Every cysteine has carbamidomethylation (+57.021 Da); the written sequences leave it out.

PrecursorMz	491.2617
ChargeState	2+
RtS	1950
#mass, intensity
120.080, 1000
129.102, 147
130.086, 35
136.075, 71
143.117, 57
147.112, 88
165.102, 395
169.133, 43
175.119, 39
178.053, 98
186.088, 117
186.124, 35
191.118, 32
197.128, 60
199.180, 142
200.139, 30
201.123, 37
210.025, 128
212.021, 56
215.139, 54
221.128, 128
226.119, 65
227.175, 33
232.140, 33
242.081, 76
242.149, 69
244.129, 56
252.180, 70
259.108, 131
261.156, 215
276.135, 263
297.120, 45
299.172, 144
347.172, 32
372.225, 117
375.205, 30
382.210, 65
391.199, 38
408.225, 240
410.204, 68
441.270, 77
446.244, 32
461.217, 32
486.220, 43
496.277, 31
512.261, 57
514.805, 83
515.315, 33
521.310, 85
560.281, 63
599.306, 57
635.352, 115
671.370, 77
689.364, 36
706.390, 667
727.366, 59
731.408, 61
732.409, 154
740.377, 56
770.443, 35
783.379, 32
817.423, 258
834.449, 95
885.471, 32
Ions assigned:
- y1 +K, 147.112
- y2 +N, 261.156
- y3 +F, 408.225
- y4 +I, 521.310
- y5 +N, 635.352
- y6 +A, 706.390
- y7 +Q, 834.449
- b2 +FQ, 276.135
- b3 +A, 347.172
- b4 +N, 461.217
- y1-H2O, 129.102
- y1-NH3, 130.086
- y2-NH3, 244.129
- y3-NH3, 391.199
- y6-NH3, 689.364
- y7-NH3, 817.423
- b2-NH3, 259.108
- internal-AN, 186.088
- internal-ANI, 299.172
- internal-NIF, 375.205
- internal-ANIF, 446.244
- immonium F, 120.080
Suggested sequence: FQANIFNK (prob. 99%)
Elemental formula: C46H68N12O12; Precursor error: +0.9 ppm; Intensity explained: 56%; Cleavages seen: 7 of 7; Taxon: Homo sapiens

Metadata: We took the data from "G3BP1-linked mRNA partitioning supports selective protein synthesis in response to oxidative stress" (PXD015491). The sample originates from Homo sapiens. Proteolytic enzyme: trypsin. Acquisition: HCD on Orbitrap Fusion Lumos.